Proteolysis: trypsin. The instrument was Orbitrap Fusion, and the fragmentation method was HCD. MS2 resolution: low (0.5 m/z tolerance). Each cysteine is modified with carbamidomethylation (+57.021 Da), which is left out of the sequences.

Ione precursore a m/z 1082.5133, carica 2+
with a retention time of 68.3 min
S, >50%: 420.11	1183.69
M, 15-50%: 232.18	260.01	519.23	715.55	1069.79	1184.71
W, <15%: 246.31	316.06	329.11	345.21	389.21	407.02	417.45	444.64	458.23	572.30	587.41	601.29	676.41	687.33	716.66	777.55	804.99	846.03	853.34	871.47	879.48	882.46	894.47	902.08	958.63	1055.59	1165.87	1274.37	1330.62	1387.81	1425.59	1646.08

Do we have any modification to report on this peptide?
No, there is none to report.

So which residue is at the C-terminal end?
R (arginine).

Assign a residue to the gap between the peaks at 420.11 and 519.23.
They sit 99.12 apart, and that matches valine (V) (residue mass 99.07).

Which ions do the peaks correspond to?
y2 +AR (246.31), y3 +V (345.21), y4 +I (458.23), y5 +E (587.41), y7 +GA (715.55), y9 +GV (871.47), y10 +S (958.63), y12 +PQ (1183.69), y13 +F (1330.62), y14 +G (1387.81), y16 +EE (1646.08), b2 +CV (260.01), b3 +C (420.11), b4 +V (519.23), b6 +EE (777.55), a2 (232.18), y7 isotope (716.66), y12 isotope (1184.71)

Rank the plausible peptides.
1. CVCVEEGFPQSGVGAEIVAR - 99%

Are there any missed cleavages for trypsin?
Missed cleavages: none.